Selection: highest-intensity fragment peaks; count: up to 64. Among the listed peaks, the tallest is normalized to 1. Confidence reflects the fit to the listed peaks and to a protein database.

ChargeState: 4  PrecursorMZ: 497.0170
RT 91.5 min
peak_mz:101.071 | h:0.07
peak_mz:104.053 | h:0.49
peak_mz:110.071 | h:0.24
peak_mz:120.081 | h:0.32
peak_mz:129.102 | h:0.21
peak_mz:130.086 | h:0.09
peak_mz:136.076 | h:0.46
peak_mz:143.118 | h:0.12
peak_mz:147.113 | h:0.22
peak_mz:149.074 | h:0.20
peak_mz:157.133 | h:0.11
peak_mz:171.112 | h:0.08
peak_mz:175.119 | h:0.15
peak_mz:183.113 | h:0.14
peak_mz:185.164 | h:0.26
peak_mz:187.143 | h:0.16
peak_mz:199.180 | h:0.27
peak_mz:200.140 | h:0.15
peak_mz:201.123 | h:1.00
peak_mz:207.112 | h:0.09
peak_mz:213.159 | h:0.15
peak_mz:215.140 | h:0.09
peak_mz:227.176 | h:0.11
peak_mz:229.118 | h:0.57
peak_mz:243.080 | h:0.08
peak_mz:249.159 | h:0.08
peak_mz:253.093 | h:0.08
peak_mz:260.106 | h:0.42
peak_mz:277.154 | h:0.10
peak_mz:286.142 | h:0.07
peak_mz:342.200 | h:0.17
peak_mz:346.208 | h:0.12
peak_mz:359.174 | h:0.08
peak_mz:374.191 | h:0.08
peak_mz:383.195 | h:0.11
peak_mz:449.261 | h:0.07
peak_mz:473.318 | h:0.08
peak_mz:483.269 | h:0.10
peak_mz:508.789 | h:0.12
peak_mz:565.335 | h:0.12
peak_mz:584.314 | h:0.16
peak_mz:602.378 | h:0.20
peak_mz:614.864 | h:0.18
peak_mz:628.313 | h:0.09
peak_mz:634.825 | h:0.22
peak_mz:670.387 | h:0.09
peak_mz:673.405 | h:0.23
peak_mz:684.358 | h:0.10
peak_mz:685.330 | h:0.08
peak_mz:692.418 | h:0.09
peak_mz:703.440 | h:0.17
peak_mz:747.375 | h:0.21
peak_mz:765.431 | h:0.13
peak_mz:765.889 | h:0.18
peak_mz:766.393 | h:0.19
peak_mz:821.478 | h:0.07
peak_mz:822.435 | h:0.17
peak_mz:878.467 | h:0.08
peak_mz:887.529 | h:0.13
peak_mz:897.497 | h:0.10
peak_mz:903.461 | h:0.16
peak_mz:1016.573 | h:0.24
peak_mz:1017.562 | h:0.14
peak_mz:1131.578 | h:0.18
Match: IDILYVHDLGVYTHGAAK (0.65); IDILYVHDIGVYTHGAAK (0.30)
Peaks accounted for, assuming the first: 147.11 (y1); 346.21 (y4); 483.27 (y5); 584.31 (y6); 747.38 (y7); 374.19 (y7++); 903.46 (y9); 508.79 (y10++); 1131.58 (y11); 634.83 (y12++); 684.36 (y13++); 765.89 (y14++); 822.44 (y15++); 229.12 (b2); 342.20 (b3); 129.10 (y1-H2O); 130.09 (y1-NH3); 200.14 (y2-H2O); 201.12 (a2); 143.12 (internal-LG-CO); 171.11 (internal-LG); 199.18 (internal-IL-CO); 227.18 (internal-IL); 249.16 (internal-LY-CO); 253.09 (internal-HD); 277.15 (internal-LY); 286.14 (internal-DLG); 110.07 (immonium H); 136.08 (immonium Y); 766.39 (y14++ iso1)
Apparently also in the isolation window: MQVIETLAEGLKR, charge 3, m/z 496.61; its peaks: 175.12 (y1); 260.11 (b2); 359.17 (b3); 473.32 (y4); 887.53 (y8); 1016.57 (y9)

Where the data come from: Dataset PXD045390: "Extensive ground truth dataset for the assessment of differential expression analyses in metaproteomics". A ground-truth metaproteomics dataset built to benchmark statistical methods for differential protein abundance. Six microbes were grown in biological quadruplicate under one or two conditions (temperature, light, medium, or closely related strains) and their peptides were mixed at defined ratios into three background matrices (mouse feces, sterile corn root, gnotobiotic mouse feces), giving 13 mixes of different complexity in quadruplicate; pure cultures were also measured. Digestion: trypsin. Instrument: Orbitrap Exploris 480 (fragmentation by HCD).